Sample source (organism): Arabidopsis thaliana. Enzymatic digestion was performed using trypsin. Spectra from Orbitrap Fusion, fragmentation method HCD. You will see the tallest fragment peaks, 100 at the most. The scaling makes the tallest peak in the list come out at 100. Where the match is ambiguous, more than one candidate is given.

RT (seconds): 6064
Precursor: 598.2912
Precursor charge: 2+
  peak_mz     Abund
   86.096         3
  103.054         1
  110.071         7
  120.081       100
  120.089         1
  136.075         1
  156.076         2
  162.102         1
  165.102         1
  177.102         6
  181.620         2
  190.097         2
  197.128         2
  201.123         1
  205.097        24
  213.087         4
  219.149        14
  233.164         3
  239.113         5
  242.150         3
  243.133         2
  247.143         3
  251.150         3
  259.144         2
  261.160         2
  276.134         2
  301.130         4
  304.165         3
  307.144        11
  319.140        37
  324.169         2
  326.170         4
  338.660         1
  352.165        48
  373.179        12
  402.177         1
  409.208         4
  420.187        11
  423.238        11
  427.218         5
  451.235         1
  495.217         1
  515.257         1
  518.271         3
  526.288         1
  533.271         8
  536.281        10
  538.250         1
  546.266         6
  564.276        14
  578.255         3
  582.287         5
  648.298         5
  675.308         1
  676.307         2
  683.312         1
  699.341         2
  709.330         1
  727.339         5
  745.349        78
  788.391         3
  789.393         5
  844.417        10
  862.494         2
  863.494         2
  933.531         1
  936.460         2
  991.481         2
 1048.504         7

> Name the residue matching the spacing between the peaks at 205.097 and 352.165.
The difference is 147.068, which corresponds to phenylalanine (F), residue mass 147.068.

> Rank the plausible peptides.
FGFVPDLTHY
Match confidence: secure, 99%
Alternative assignments: none close

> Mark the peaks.
319.14  y2
420.19  y3
533.27  y4
648.30  y5
745.35  y6
373.18  y6(2+)
844.42  y7
991.48  y8
1048.50  y9
205.10  b2
352.17  b3
451.24  b4
301.13  y2-18
402.18  y3-18
515.26  y4-18
727.34  y6-18
177.10  a2
324.17  a3
423.24  a4
197.13  int(VP)
213.09  int(PD)
219.15  int(FV-28)
239.11  int(TH)
247.14  int(FV)
304.17  int(GFV)
326.17  int(PDL)
427.22  int(PDLT)
564.28  int(PDLTH)
86.10  immonium L/I
110.07  immonium H
120.08  immonium F
136.08  immonium Y

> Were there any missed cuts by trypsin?
No, none.

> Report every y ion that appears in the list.
y2, y3, y4, y5, y6, y7, y8 and y9.